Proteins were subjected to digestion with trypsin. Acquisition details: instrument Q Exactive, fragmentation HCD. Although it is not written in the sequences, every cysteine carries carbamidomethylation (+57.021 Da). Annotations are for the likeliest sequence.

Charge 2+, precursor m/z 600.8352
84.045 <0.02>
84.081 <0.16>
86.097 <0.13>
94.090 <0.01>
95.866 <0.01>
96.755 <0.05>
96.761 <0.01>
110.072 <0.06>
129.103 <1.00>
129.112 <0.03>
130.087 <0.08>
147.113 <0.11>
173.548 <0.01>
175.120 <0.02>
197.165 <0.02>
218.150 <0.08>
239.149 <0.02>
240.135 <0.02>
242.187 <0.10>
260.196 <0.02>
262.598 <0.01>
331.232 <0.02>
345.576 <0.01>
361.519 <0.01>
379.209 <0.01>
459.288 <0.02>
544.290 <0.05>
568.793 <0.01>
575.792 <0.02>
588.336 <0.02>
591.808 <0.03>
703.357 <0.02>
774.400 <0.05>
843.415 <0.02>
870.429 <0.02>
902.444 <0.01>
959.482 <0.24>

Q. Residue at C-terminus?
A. It is lysine (K).

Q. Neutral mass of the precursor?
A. Applying (m/z − 1.00728) × 2 yields 1199.656 Da.

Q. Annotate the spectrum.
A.
y1 +K: 147.113
y2 +A: 218.150
y3 +I: 331.232
y4 +Q: 459.288
y5 +E: 588.336
y6 +D: 703.357
y7 +A: 774.400
y8 +Q: 902.444
y9 +G: 959.482
y10²⁺ +K: 544.290
b2 +LK: 242.187
b8: 870.429
y1-H2O: 129.103
y1-NH3: 130.087
Imm-E-H2O: 84.045
Imm-K-NH3: 84.081
Imm-L/I: 86.097

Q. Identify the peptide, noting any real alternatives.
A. LKGQADEQIAK, 0.99

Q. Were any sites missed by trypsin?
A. 1 in total, after K2.

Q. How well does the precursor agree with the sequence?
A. m/z calculated: 600.8328. Resulting error: +4.0 ppm.